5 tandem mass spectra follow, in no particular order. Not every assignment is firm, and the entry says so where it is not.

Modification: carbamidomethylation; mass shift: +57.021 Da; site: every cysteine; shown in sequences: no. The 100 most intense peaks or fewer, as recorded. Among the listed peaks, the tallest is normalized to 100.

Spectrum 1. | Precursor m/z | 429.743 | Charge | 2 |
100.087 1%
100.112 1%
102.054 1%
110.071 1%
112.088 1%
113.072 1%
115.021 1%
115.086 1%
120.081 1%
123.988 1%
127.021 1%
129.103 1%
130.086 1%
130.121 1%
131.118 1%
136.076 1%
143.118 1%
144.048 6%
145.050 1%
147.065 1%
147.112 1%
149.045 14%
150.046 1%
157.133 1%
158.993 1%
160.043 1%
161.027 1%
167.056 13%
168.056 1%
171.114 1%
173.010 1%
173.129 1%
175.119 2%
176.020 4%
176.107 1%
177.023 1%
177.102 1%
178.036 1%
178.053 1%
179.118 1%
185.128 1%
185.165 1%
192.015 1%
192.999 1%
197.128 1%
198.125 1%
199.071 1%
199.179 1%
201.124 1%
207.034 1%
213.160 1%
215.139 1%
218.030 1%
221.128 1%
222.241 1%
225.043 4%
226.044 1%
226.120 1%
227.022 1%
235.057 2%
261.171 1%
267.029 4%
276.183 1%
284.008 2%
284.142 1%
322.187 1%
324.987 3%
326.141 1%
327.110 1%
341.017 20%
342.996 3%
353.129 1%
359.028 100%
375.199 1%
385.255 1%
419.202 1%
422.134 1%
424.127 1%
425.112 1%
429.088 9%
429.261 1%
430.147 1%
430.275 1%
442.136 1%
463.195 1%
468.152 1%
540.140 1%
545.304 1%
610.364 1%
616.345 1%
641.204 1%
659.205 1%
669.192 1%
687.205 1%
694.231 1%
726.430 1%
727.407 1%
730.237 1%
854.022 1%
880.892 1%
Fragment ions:
y1 +R: 175.12
y3 +EA: 375.20
y5 +GI: 545.30
y6 +A: 616.35
y7-H2O: 726.43
y7-NH3: 727.41
b2-NH3: 226.12
b4-H2O++: 177.10
immonium E: 102.05
immonium R-NH3: 112.09
ID: NKAGIEAR (0.30); else anything else (0.70)

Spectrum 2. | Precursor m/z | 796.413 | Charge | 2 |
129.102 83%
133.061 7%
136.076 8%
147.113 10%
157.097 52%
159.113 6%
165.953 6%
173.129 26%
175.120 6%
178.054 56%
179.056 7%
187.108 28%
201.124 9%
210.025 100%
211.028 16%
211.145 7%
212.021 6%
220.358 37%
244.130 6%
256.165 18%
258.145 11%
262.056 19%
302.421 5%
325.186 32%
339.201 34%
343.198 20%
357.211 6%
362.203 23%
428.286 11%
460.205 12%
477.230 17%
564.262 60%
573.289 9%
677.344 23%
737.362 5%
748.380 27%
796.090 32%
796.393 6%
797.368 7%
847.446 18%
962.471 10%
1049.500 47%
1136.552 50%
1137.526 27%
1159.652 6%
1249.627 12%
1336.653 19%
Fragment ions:
y1 +R: 175.12
y7: 962.47
y8 +S: 1049.50
y9 +S: 1136.55
y10 +L: 1249.63
b2 +LS: 201.12
b4 +AA: 343.20
b4-H2O: 325.19
a2: 173.13
internal AAL: 256.17
ID: LSAALSSLQRDM(+15.99)QR (0.55); else anything else (0.45)

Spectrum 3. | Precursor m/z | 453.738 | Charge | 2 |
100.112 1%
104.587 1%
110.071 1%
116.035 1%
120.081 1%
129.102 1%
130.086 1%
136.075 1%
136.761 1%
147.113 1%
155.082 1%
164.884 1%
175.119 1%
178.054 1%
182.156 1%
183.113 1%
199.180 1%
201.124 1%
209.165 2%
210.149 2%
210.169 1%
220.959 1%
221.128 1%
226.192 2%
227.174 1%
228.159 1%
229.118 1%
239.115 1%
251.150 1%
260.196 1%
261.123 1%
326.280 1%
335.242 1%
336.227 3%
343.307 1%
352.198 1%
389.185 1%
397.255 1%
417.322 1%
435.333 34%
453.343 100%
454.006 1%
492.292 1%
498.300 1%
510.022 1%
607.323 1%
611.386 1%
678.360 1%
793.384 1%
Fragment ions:
y1 +R: 175.12
y4 +FLG: 492.29
y5 +D: 607.32
y6 +A: 678.36
y7 +D: 793.38
b2 +LD: 229.12
a2: 201.12
immonium F: 120.08
ID: LDADFLGR (0.60); else anything else (0.40)

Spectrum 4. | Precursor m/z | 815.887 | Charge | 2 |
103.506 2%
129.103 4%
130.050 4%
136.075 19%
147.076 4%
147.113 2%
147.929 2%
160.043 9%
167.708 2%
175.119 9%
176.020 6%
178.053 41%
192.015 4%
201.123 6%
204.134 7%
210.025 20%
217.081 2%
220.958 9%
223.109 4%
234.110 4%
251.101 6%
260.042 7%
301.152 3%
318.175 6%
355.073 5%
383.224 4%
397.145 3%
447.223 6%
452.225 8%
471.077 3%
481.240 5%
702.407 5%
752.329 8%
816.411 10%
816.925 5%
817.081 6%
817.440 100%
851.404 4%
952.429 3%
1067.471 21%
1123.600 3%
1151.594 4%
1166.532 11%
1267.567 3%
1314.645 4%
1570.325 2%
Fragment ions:
y1 +R: 175.12
y4 +GGY: 452.23
y7 +AND: 752.33
y8 +V: 851.40
y9 +T: 952.43
y10 +D: 1067.47
y11 +V: 1166.53
y12 +T: 1267.57
b2 +YS: 251.10
b4-H2O: 447.22
a2: 223.11
immonium Y: 136.08
ID: YSLTVDTVANDGGYR (0.99)
Molecular formula: C70H107N19O26
Theoretical neutral mass: 1629.7635 Da

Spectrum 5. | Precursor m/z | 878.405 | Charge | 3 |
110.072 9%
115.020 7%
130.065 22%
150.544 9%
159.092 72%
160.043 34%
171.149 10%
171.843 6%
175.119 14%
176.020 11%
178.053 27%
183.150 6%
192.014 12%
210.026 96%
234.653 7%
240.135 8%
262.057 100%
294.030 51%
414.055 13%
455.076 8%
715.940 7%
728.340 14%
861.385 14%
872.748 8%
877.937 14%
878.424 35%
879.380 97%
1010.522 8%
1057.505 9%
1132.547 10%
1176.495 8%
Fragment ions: none made
ID: no confident match

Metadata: Digest: trypsin. Instrument for these spectra: Orbitrap Fusion. Fragments with a clear isotope pattern were recalculated as singly charged ions.